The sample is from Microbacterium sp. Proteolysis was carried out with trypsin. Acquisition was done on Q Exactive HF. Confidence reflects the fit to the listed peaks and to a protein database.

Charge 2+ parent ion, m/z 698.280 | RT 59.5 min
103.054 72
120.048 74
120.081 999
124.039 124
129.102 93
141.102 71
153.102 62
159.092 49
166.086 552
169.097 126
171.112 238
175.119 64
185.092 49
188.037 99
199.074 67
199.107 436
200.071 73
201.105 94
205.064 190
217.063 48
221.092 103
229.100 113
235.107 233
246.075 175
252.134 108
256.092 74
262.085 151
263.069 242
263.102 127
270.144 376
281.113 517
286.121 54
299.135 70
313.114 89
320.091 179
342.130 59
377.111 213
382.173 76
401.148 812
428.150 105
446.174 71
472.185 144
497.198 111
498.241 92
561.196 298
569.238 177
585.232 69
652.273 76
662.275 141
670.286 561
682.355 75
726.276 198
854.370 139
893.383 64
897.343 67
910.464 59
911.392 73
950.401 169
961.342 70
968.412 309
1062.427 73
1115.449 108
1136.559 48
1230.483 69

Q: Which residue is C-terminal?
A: That is phenylalanine (F).

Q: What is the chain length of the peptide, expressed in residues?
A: A total of 14 residues.

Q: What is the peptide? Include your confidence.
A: TPAPMGDPSGGM(+15.99)DF
Confidence: near certain, 99%

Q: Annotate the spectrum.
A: imm(F) 120.081 | internal-PA-CO 141.102 | y1 166.086 | internal-PA 169.097 | a2 171.112 | internal-PS 185.092 | b2 199.107 | internal-PM-CO 201.105 | internal-GM(+15.99) 205.064 | internal-PM 229.100 | b3-H2O 252.134 | internal-GGM(+15.99) 262.085 | internal-M(+15.99)D 263.069 | y2-H2O 263.102 | b3 270.144 | y2 281.113 | internal-PMG 286.121 | internal-PSGG 299.135 | internal-GM(+15.99)D 320.091 | internal-GGM(+15.99)D 377.111 | internal-PMGD 401.148 | y3 428.150 | b5 498.241 | internal-PSGGM(+15.99)D 561.196 | internal-PAPMGD 569.238 | internal-PMGDPS 585.232 | b7-H2O 652.273 | y7-CH4SO 662.275 | b7 670.286 | y7 726.276 | b9 854.370 | b10-H2O 893.383 | b10 911.392 | b11-H2O 950.401 | b11 968.412 | b12 1115.449 | b13 1230.483

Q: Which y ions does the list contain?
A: y1, y2, y3 and y7.

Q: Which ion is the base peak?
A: Assignment for m/z 120.081: imm(F), i.e. the immonium ion of phenylalanine.

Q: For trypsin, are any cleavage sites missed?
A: Zero.